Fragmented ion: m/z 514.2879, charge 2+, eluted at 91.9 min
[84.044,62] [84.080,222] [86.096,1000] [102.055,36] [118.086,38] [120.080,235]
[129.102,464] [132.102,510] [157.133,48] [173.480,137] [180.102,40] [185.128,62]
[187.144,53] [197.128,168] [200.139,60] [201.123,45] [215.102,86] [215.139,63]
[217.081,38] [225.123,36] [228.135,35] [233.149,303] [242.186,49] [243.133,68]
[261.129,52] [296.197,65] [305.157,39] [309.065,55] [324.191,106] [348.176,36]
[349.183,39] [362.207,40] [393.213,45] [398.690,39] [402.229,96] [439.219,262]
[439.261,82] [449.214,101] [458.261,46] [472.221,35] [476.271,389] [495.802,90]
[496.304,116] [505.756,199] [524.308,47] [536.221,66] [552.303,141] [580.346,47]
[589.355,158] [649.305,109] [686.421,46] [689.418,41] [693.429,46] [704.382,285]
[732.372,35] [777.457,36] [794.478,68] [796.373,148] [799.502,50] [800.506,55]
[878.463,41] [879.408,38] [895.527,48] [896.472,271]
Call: (-17.03)-QLVDLKSEL, probability 0.99
Error: +1.5 ppm
Share of listed intensity explained: 56%
Backbone bonds with an ion: 6 of 8
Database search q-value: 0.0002
Protein: Golgi-associated PDZ and coiled-coil motif-containing protein (GOPC, Q9HD26)
Location: 97-105
Observed mass: 1026.561 Da
Stretches of unproven order: Q1-L2, S7-E8
Annotated peaks: 84.044 a_1+, 84.080 Imm-K-NH3, 86.096 Imm-L/I, 102.055 Imm-E, 132.102 y_1+, 197.128 a_2+, 215.102 internal VD, 217.081 internal SE, 225.123 b_2+, 242.186 internal LK, 243.133 y_2-H2O+, 296.197 a_3+, 324.191 b_3+, 348.176 y_3+, 402.229 y_7++, 439.219 b_4+, 458.261 y_4-H2O+, 476.271 y_4+, 524.308 a_5+, 552.303 b_5+, 589.355 y_5+, 704.382 y_6+, 878.463 b_8-H2O+, 896.472 b_8+

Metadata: The sample analysed here came from Homo sapiens. Sample details: run type: fraction series; strain: SK-N-MC expressing HLA-A*02:01; material: cells; health: Ewing sarcoma; treatment: interferon gamma; dose: 100 IU/mL; time: 24 h; extract: HLA class I peptides (bb7.2 immunoprecipitation); fraction: 1. No enzymatic digestion preceded the measurement of these peptides. Which instrument and fragmentation? Orbitrap Fusion and HCD.